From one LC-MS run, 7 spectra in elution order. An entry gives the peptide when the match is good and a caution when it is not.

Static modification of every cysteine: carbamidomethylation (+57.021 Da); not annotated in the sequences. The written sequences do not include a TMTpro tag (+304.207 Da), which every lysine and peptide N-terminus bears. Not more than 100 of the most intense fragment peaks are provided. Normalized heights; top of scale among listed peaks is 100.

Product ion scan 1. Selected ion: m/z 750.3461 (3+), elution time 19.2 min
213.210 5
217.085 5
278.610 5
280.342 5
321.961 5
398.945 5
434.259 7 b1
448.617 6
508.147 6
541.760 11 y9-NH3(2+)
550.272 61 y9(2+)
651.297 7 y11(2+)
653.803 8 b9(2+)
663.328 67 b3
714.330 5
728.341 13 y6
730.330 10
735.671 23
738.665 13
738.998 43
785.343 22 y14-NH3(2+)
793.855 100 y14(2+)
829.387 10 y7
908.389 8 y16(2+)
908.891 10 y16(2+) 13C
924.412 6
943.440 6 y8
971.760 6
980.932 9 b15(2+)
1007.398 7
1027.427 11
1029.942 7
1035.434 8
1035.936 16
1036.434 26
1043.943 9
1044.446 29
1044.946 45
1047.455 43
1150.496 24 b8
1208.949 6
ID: ENDNGNSDRNTPNNNNR, 95%
Modifications: only the fixed ones; Molecular formula: C79[13C]7H138N32[15N]2O37; Backbone bonds with an ion: 8 of 16; Order taken from the database: N2-D3, N4-N6, S7-D8, P12-N15, N16-R17

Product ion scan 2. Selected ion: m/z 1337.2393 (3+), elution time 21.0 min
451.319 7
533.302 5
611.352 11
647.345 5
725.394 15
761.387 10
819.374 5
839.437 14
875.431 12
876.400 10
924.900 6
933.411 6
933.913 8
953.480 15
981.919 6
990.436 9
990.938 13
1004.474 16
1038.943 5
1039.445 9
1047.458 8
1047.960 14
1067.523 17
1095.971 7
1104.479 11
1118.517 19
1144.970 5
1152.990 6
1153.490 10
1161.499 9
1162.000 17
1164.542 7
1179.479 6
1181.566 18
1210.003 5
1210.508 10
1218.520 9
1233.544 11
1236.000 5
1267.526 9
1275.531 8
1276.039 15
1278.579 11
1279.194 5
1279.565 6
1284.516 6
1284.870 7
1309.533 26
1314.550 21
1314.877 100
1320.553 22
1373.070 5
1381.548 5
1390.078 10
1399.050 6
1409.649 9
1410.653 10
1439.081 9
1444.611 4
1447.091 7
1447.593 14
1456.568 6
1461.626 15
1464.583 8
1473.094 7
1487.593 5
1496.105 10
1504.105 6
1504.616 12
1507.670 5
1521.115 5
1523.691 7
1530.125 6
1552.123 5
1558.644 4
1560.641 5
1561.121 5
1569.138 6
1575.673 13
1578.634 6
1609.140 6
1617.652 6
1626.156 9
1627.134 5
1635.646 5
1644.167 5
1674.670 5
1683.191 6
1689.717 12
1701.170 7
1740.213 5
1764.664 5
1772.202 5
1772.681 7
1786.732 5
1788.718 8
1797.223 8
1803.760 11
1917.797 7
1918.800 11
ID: no reliable match

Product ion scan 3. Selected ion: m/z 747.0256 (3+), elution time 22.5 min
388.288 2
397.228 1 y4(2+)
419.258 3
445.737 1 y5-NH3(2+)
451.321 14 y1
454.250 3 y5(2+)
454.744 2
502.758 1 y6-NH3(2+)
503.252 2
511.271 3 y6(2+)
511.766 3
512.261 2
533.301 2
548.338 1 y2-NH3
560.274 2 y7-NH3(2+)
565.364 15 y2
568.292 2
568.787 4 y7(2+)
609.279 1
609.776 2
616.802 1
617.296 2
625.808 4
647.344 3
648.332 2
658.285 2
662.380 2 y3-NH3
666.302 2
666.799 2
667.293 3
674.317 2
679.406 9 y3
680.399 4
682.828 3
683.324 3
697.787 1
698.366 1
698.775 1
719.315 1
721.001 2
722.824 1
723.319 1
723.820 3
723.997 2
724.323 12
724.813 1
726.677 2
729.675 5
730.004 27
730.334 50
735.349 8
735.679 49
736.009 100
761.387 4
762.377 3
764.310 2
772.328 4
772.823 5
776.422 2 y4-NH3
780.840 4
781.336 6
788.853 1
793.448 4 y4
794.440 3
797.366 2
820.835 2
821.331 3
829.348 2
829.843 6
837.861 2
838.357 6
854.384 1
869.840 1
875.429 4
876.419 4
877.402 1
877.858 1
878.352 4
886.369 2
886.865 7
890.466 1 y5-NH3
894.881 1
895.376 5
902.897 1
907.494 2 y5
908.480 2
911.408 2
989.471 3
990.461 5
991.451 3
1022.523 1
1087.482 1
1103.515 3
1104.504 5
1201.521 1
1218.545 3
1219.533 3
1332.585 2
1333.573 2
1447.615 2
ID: DNHSNCADNNNNNK, 75%

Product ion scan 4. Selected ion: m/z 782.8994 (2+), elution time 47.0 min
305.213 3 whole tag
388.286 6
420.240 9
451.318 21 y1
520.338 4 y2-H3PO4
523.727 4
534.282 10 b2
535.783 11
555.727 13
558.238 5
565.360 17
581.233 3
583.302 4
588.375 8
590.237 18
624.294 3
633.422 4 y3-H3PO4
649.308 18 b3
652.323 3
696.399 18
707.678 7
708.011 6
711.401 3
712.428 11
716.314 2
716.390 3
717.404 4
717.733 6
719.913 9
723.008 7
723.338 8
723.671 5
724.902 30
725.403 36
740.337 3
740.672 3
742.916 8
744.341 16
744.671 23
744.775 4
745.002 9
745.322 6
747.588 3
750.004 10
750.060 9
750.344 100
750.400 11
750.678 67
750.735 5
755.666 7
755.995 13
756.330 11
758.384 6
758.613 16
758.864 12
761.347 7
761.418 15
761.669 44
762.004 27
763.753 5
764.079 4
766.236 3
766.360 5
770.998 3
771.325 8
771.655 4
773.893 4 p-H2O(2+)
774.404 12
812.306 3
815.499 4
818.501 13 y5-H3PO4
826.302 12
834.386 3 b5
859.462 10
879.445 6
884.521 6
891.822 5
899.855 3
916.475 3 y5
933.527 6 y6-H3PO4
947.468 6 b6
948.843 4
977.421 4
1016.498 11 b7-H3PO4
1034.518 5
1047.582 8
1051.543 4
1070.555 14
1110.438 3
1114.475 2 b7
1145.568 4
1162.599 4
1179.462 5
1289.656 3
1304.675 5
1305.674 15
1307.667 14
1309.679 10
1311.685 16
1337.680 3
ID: NDDANLS[Phospho]K, 55%

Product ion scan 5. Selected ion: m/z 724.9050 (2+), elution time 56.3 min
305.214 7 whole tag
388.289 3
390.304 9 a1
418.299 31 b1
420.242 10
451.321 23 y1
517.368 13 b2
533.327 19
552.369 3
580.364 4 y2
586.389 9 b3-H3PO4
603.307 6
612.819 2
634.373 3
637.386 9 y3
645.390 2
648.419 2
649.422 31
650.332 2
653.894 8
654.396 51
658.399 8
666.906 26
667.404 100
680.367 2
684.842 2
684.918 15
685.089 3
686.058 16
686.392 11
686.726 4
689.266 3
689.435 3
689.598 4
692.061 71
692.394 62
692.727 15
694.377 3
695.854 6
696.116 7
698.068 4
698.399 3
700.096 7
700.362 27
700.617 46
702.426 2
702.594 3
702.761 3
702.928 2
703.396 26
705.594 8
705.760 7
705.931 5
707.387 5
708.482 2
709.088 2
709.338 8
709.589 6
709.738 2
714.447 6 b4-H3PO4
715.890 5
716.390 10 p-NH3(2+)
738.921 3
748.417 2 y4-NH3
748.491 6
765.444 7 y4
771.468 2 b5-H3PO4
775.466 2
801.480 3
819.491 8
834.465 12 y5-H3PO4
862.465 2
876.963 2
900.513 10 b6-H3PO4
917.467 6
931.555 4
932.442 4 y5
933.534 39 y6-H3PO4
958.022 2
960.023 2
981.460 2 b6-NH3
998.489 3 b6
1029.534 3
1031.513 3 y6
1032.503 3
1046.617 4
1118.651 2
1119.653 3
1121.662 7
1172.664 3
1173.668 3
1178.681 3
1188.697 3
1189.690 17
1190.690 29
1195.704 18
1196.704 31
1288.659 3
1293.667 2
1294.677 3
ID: IVS[Phospho]QGEK, 95%
Modifications: phosphorylation on S3; Molecular formula: C48[13C]14H108N11[15N]4O21P; Backbone bonds with an ion: 6 of 6; Order taken from the database: none

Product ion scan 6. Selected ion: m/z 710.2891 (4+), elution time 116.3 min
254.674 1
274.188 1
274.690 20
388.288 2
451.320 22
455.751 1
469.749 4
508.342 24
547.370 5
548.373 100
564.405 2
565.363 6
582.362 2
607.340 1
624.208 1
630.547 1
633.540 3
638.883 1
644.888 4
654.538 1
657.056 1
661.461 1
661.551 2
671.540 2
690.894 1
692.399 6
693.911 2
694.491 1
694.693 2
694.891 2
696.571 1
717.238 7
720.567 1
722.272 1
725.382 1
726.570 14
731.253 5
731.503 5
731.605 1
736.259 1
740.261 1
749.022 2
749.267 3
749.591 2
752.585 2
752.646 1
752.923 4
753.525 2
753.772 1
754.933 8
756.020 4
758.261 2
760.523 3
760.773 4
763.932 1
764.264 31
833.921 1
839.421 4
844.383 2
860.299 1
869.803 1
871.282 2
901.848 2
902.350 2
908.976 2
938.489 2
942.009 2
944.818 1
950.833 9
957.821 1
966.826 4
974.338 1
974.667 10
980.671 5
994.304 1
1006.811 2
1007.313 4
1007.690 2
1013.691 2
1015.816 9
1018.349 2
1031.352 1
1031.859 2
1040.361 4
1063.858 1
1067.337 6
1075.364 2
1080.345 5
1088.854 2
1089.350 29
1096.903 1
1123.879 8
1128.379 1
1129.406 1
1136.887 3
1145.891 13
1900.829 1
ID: no confident match

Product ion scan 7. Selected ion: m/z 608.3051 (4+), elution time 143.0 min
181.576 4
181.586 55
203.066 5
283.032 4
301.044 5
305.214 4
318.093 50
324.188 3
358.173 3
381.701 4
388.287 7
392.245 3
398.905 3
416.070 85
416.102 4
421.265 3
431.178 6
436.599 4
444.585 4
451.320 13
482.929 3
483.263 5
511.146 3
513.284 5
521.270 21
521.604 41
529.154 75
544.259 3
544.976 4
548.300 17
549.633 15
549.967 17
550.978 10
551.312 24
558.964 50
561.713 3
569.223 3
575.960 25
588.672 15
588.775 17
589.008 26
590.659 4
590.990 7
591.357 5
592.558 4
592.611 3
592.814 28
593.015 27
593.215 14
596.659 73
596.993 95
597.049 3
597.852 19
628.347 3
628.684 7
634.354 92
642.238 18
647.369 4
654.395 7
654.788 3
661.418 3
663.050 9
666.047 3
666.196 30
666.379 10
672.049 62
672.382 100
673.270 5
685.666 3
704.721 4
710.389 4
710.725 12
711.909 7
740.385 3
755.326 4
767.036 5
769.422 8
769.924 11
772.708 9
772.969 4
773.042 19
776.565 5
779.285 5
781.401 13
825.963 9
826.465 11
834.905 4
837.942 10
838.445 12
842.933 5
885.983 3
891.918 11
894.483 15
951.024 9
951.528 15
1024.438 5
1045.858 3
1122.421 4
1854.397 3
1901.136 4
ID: not identified

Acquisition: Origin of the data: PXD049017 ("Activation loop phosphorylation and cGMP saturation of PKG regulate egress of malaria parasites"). In terms of species, the sample is from Plasmodium falciparum 3D7. Sample conditions: strain: 3D7; material: schizonts; treatment: compound 2 for 2 h then washout for 15 min; extract: phosphopeptides (SMOAC TiO2 and Fe-NTA), high pH reversed-phase fraction; tmt mix: PKG-GFP control, pkg T695A and pkg T695E lines (rapamycin treated), 3 biological x 2 technical replicates; fraction: 4. The enzyme used for digestion was trypsin. Run on Orbitrap Eclipse, fragmented with CID.